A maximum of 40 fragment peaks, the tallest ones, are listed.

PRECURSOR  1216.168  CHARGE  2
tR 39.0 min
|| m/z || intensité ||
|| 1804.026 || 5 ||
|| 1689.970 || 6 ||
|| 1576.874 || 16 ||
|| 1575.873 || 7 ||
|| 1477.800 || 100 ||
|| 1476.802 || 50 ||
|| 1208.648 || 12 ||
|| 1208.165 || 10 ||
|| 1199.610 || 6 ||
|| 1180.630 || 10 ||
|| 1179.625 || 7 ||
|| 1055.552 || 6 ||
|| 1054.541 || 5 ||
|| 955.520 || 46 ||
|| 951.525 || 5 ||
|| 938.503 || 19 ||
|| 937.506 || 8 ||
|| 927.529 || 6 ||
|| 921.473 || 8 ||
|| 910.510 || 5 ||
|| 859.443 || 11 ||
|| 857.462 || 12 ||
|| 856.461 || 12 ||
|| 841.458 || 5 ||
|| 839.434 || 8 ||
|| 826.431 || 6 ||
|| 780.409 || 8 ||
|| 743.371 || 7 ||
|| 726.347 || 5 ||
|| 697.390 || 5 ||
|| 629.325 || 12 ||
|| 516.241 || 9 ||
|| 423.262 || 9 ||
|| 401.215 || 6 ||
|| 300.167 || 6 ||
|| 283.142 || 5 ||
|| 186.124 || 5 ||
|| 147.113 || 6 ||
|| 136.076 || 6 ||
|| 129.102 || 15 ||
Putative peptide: NGKTDLNLVPSISAAGIEEVYLK (prob. 0.99)
Elemental formula: C108H179N27O36 | Calculated monoisotopic mass: 2430.3006 Da | Intensity explained: 57% | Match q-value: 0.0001 | Source protein: TiaS-like TCKD domain-containing protein (MMP1593, Q6LWW1) | Position in protein: 63-85 | Taxon: Methanococcus maripaludis
What each peak is: 129.102: y1-H2O, 136.076: imm. Y, 147.113: y1, 186.124: int(GK), 283.142: b3-NH3, 300.167: b3, 401.215: b4, 423.262: y3, 516.241: b5, 629.325: b6, 726.347: b7-NH3, 743.371: b7, 780.409: y6, 839.434: b8-NH3, 856.461: b8, 857.462: b8 M+1, 927.529: a9, 937.506: b9-H2O, 938.503: b9-NH3, 955.520: b9, 1179.625: y11, 1180.630: y11 M+1, 1476.802: y14, 1575.873: y15

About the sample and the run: The study's record names Nitratidesulfovibrio vulgaris str. Hildenborough and Methanococcus maripaludis S2. Sample conditions: treatment: monoculture; material: whole cells; medium: CCMA medium, anaerobic, 37 °C; time: stationary phase. The proteins were cleaved with trypsin. Instrument: Orbitrap Exploris 480 (fragmentation by HCD).